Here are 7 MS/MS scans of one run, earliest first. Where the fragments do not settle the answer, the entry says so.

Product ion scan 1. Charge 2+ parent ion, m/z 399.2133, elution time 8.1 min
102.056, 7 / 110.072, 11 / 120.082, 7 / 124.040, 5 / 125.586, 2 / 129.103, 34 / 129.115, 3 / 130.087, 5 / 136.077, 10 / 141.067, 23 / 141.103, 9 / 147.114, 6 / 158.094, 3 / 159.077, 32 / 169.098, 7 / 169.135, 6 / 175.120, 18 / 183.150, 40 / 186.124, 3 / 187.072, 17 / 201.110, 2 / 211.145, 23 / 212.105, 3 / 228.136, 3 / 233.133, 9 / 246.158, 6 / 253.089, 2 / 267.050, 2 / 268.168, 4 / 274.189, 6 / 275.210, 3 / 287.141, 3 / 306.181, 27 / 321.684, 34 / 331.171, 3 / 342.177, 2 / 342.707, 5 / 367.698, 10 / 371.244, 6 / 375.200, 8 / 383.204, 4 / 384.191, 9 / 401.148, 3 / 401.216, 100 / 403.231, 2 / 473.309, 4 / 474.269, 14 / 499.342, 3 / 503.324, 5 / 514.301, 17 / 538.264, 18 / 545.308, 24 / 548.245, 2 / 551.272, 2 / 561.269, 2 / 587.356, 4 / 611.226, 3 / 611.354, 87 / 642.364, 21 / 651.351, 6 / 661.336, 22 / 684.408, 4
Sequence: GEPLPER (0.95)
Formula: C34H56N10O12; Precursor mass error: +5.2 ppm; Bonds covered: 4 of 6; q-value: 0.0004; Neutral mass: 796.412 Da
Peak annotations:
102.056 → E immonium
129.115 → R immonium
158.094 → y1-NH3
159.077 → a2
175.120 → y1
183.150 → int. PL-CO
187.072 → b2
211.145 → int. PL
306.181 → y5^2+
383.204 → y3-H2O
384.191 → y3-NH3
401.216 → y3
514.301 → y4
611.354 → y5
Probably co-isolated: GVPAAEVR [z=2] - y2 274.189, y3 403.231, y4 474.269, y5 545.308, y6 642.364

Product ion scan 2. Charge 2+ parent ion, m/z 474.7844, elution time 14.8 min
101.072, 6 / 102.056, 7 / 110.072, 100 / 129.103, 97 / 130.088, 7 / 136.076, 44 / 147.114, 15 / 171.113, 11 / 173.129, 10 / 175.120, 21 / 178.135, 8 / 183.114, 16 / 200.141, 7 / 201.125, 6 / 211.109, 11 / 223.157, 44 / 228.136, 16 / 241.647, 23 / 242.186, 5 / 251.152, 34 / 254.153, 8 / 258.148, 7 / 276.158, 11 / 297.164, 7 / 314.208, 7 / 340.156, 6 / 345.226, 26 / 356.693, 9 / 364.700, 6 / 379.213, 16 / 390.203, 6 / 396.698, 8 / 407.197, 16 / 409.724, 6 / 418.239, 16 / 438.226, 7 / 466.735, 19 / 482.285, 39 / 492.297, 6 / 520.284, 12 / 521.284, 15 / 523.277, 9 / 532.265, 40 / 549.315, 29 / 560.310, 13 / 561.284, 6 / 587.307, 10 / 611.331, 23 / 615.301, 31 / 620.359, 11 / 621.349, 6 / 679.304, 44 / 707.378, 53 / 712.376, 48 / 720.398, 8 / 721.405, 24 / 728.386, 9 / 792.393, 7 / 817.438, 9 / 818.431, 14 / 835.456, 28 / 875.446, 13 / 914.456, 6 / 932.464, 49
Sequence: IKFGLQDK (0.90)
Formula: C44H73N11O12; Precursor mass error: +10.8 ppm; Bonds covered: 5 of 7; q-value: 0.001; Neutral mass: 947.554 Da
Peak annotations:
101.072 → Q immonium
129.103 → y1-H2O
130.088 → y1-NH3
147.114 → y1
242.186 → b2
390.203 → y3
409.724 → y7-NH3^2+
418.239 → y7^2+
560.310 → y5
707.378 → y6
818.431 → y7-NH3
835.456 → y7
Probably co-isolated: HLGAIGYTEHGLR [z=3] - y1 175.120, b2 251.152, y3 345.226, b4 379.213, y4 482.285, b5 492.297, b6 549.315, y5 611.331, b7 712.376, y7 875.446, y8 932.464

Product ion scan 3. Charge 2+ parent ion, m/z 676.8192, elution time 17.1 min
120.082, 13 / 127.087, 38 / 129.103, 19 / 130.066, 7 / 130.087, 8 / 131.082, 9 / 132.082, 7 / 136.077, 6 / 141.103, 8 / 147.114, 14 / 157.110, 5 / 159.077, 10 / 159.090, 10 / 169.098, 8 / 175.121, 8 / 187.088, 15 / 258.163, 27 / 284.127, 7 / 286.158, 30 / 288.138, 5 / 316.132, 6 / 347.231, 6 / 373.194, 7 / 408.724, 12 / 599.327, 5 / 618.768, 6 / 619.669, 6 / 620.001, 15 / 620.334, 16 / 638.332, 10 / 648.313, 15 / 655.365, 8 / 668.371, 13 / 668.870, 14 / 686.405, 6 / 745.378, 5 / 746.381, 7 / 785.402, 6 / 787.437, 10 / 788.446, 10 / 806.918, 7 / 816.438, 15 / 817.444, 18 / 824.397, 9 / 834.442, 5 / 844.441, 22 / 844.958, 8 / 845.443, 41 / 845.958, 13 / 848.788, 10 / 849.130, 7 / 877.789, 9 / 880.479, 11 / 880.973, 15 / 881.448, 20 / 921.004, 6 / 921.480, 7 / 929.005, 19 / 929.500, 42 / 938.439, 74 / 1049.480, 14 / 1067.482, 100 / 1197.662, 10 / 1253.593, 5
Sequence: VWEGGGEYNVSR (0.90)
Formula: C59H85N17O20; Precursor mass error: +6.0 ppm; Bonds covered: 5 of 11; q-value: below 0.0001; Neutral mass: 1351.624 Da
Peak annotations:
136.077 → Y immonium
157.110 → y1-H2O
159.090 → W immonium
175.121 → y1
258.163 → a2
286.158 → b2
618.768 → y11-NH3^2+
638.332 → y5
824.397 → y7
938.439 → y9
1049.480 → y10-H2O
1067.482 → y10

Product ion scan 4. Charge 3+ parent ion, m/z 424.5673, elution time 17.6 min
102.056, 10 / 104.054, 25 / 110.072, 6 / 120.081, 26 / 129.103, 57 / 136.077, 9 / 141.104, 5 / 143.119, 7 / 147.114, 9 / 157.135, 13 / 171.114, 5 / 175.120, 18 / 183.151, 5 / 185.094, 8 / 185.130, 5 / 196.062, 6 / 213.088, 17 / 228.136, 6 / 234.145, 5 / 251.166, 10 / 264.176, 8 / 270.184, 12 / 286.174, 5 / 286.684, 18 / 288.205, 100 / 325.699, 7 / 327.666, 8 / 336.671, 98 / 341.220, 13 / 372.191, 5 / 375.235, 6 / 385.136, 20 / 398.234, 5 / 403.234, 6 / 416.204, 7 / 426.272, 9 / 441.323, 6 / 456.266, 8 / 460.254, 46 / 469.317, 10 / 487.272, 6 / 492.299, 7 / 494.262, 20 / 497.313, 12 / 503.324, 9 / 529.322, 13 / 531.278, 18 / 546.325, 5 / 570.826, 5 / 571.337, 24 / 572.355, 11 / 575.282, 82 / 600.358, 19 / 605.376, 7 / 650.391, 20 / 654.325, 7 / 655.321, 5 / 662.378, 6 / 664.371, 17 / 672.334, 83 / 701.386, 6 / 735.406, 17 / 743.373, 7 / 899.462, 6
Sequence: MKLGVAPDGDLR (0.99)
Formula: C54H94N16O17S; Precursor mass error: +7.6 ppm; Bonds covered: 9 of 11; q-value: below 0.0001; Neutral mass: 1270.680 Da
Peak annotations:
104.054 → M immonium
143.119 → int. LG-CO
171.114 → int. LG
175.120 → y1
185.094 → int. PD-CO
213.088 → int. PD
228.136 → int. GVA
270.184 → int. LGV
288.205 → y2
327.666 → y6-H2O^2+
336.671 → y6^2+
341.220 → int. LGVA
372.191 → y7^2+
385.136 → int. PDGD
403.234 → y3
460.254 → y4
529.322 → b5
570.826 → y11^2+
575.282 → y5
600.358 → b6
654.325 → y6-H2O
672.334 → y6
743.373 → y7
899.462 → y9

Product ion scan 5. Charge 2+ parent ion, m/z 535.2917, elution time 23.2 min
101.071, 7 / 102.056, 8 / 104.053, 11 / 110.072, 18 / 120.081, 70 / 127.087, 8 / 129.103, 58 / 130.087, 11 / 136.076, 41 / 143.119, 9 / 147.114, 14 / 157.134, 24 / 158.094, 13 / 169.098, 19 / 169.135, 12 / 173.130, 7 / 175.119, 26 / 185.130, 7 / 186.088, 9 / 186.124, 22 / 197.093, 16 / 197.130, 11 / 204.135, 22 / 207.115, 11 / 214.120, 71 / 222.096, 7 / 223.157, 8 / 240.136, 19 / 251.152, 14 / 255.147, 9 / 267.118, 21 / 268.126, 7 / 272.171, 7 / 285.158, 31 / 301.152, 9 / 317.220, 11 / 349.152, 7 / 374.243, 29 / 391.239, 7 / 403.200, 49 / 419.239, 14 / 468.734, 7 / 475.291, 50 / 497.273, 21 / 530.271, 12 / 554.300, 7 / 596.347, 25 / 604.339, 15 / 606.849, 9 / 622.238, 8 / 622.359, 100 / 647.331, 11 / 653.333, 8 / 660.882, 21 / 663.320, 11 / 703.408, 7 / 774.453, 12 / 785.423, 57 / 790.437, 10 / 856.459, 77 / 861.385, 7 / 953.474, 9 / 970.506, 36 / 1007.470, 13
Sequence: VNAYFTGLGK (0.99)
Formula: C50H76N12O14; Precursor mass error: +7.9 ppm; Bonds covered: 9 of 9; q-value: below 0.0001; Neutral mass: 1068.569 Da
Peak annotations:
120.081 → F immonium
129.103 → y1-H2O
130.087 → y1-NH3
136.076 → Y immonium
147.114 → y1
158.094 → int. NA-CO
186.088 → int. NA
186.124 → a2
197.093 → b2-NH3
204.135 → y2
214.120 → b2
285.158 → b3
317.220 → y3
349.152 → int. NAY
374.243 → y4
475.291 → y5
622.359 → y6
785.423 → y7
856.459 → y8
953.474 → y9-NH3
970.506 → y9

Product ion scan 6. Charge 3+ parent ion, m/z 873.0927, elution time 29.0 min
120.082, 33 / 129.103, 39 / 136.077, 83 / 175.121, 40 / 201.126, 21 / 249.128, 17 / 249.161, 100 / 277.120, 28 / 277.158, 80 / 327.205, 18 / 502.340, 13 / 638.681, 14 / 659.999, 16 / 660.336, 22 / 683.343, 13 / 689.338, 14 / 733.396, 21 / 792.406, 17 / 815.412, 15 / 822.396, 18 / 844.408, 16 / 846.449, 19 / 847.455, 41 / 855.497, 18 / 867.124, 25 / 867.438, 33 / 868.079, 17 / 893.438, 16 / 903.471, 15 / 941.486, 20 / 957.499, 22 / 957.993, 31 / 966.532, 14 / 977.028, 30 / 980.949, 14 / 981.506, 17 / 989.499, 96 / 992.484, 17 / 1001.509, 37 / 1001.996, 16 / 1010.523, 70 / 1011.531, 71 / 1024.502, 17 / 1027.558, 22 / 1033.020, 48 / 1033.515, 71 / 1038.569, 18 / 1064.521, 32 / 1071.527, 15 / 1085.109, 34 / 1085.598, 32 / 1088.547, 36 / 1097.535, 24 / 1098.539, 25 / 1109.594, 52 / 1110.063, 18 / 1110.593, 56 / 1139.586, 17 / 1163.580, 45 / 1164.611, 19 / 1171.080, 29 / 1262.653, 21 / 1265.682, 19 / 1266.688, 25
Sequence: LYFESPTNQQFVVLENKEM[Oxidation]ER (0.90)
Formula: C116H177N29O38S; Precursor mass error: +1.2 ppm; Bonds covered: 9 of 20; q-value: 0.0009; Neutral mass: 2616.256 Da
Peak annotations:
120.082 → F immonium
136.077 → Y immonium
175.121 → y1
249.161 → a2
277.158 → b2
822.396 → y6
867.438 → p-NH3^3+
957.499 → y16-CH4SO^2+
957.993 → y16-CH4SO^2+ isotope
989.499 → y16^2+
1010.523 → b17-H2O^2+
1024.502 → y17-NH3^2+
1033.020 → y17^2+
1033.515 → y17^2+ isotope
1064.521 → y8
1088.547 → y18-H2O^2+
1097.535 → y18^2+
1163.580 → y9
1171.080 → y19^2+
1262.653 → y10

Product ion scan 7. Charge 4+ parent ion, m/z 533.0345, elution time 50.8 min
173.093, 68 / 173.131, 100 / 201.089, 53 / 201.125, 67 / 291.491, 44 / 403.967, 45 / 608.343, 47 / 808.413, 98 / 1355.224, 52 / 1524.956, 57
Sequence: SLLAEAEEAYAKLTAHFHK (0.60)
Neutral mass: 2128.109 Da
Peak annotations:
173.093 → int. TA
173.131 → a2
201.089 → int. AE
201.125 → b2
608.343 → y10^2+
808.413 → y14^2+

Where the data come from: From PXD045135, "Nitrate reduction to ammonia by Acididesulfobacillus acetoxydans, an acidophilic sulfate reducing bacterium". Taxon: Acididesulfobacillus acetoxydans. Sample details: strain: DSM 29876; material: cells; medium: anoxic basal medium with glycerol and yeast extract; time: mid-exponential phase; treatment: nitrate as electron acceptor (20 mM nitrate). The proteins underwent trypsin digestion. Spectra were acquired by HCD fragmentation; the instrument was Orbitrap Exploris 480.